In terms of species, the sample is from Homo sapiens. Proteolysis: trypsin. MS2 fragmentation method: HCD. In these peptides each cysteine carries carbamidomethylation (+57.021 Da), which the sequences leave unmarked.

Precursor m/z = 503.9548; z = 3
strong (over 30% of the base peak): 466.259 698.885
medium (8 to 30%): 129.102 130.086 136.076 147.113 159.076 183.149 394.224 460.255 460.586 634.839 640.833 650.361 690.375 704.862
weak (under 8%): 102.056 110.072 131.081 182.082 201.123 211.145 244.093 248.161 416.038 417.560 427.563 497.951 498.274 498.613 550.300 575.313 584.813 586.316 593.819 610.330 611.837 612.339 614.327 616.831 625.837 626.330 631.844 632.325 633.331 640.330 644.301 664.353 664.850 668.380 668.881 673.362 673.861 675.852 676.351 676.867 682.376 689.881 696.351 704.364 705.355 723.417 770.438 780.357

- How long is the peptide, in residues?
  It contains 13 residues.

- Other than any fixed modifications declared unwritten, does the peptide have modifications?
  No modification to report.

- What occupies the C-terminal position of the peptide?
  K, that is, lysine.

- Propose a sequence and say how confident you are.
  LPLQRDASRPQTK
Probability: 0.99

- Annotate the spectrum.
  147.113 = y1, 248.161 = y2, 394.224 = y7^2+, 593.819 = y10^2+, 650.361 = y11^2+, 698.885 = y12^2+, 466.259 = y12^3+, 211.145 = b2, 723.417 = b6, 631.844 = b11^2+, 682.376 = b12^2+, 129.102 = y1-H2O, 130.086 = y1-NH3, 612.339 = y5-NH3, 584.813 = y10-H2O^2+, 689.881 = y12-H2O^2+, 690.375 = y12-NH3^2+, 673.861 = b12-NH3^2+, 183.149 = a2, 497.951 = parent-H2O^3+, 498.274 = parent-NH3^3+, 131.081 = int(AS-CO), 159.076 = int(AS), 610.330 = int(PLQRD), 498.613 = parent-NH3^3+ iso1